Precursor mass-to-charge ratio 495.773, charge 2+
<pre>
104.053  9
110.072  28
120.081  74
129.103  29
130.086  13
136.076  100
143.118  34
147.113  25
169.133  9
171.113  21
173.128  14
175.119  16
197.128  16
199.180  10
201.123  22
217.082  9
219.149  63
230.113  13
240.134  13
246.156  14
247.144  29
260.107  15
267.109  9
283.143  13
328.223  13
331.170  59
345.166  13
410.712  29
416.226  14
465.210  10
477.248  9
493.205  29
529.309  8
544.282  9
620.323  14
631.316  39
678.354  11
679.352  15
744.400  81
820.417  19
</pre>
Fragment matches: y1 (175.119), y4 (416.226), y5 (544.282), y6 (631.316), y7 (744.400), b2 (247.144), a2 (219.149), int(QGP) (283.143), F immonium (120.081)
Proposed peptides:
  FVLSQGPSR [99%]
Formula: C44H71N13O13
Theoretical neutral mass: 989.5294 Da
Intensity explained: 35%
Backbone bonds with an ion: 5 of 8
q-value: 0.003
Termini: one end was not made by the enzyme

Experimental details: Digest: trypsin. Ions fragmented via HCD.